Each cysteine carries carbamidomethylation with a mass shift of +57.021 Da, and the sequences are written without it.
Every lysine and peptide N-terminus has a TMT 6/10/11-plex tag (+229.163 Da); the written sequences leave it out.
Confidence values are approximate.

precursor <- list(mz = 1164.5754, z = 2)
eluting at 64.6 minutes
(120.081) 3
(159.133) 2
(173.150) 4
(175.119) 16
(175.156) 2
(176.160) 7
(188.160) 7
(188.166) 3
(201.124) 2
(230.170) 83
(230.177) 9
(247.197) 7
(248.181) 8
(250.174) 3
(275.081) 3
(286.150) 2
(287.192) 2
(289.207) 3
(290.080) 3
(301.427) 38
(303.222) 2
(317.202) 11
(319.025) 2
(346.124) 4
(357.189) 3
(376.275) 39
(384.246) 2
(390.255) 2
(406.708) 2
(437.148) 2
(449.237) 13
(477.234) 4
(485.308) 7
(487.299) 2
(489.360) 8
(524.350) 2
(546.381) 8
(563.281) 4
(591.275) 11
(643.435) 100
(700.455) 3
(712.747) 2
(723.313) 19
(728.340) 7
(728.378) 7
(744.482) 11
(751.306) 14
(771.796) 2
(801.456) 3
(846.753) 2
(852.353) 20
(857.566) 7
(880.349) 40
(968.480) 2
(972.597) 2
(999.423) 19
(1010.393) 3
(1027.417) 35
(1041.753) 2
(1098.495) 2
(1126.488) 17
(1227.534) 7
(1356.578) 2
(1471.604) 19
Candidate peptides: {"SCNCEFVTEDLTPGLK": "90%"}
Modified residues: only the fixed ones; Cleavages seen: 15 of 15; Order not shown by the fragments: none
Ion assignments:
(120.081) 3 imm(F)
(159.133) 2 ?
(173.150) 4 ?
(175.119) 16 ?
(175.156) 2 ?
(176.160) 7 ?
(188.160) 7 ?
(188.166) 3 ?
(201.124) 2 int. VT
(230.170) 83 whole tag
(230.177) 9 ?
(247.197) 7 ?
(248.181) 8 ?
(250.174) 3 ?
(275.081) 3 int. CN
(286.150) 2 ?
(287.192) 2 ?
(289.207) 3 a1
(290.080) 3 int. CE
(301.427) 38 ?
(303.222) 2 ?
(317.202) 11 b1
(319.025) 2 ?
(346.124) 4 int. TED
(357.189) 3 ?
(376.275) 39 y1
(384.246) 2 ?
(390.255) 2 ?
(406.708) 2 ?
(437.148) 2 int. CEF
(449.237) 13 a2
(477.234) 4 b2
(485.308) 7 ?
(487.299) 2 ?
(489.360) 8 y2
(524.350) 2 ?
(546.381) 8 y3
(563.281) 4 a3
(591.275) 11 b3
(643.435) 100 y4
(700.455) 3 ?
(712.747) 2 ?
(723.313) 19 a4
(728.340) 7 ?
(728.378) 7 ?
(744.482) 11 y5
(751.306) 14 b4
(771.796) 2 ?
(801.456) 3 ?
(846.753) 2 ?
(852.353) 20 a5
(857.566) 7 y6
(880.349) 40 b5
(968.480) 2 ?
(972.597) 2 y7
(999.423) 19 a6
(1010.393) 3 b6-NH3
(1027.417) 35 b6
(1041.753) 2 ?
(1098.495) 2 a7
(1126.488) 17 b7
(1227.534) 7 b8
(1356.578) 2 b9
(1471.604) 19 b10

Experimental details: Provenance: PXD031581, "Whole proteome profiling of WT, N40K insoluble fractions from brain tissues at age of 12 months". The biological material was derived from Mus musculus. Conditions of this sample: run type: fraction series; material: hippocampus; time: 12 months of age; extract: RIPA-insoluble fraction (8 M urea, 2% SDS); tmt mix: wild type and N40K transgenic; fraction: 36. The protein sample was treated with trypsin for digestion. Recorded with HCD fragmentation (instrument: Q Exactive HF).